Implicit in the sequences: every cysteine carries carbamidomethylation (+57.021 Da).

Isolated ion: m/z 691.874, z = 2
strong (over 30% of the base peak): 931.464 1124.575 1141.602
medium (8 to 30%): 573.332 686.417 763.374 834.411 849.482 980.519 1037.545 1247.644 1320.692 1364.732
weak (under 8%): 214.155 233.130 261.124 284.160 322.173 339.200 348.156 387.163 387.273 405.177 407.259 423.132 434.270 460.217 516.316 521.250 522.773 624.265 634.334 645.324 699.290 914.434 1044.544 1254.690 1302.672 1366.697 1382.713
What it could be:
  QLPIPAELSCVR (confidence 0.99)
Theoretical neutral mass: 1381.7388 Da
Matched intensity: 58%
Cleavages seen: 8 of 11
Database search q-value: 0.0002
Organism: Mus musculus
Stretches of unproven order: S9-R12
Ion assignments:
214.155  a2
322.173  b3-NH3
339.200  b3
434.270  b4-H2O
521.250  y4
522.773  y9^2
634.334  y5
763.374  y6
834.411  y7
914.434  y8-NH3
931.464  y8
1044.544  y9
1124.575  y10-NH3
1141.602  y10
1254.690  y11

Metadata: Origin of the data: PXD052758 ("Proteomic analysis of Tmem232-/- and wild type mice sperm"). The biological source of the sample is Mus musculus. Experimental condition: material: sperm from caudal epididymis; time: 8 weeks old; multiplexed genotypes: Tmem232 knockout and wild type. The digestion used trypsin. The measurements were made on timsTOF Pro. Processing: isotope clusters collapsed and converted to charge 1; other peaks left as measured.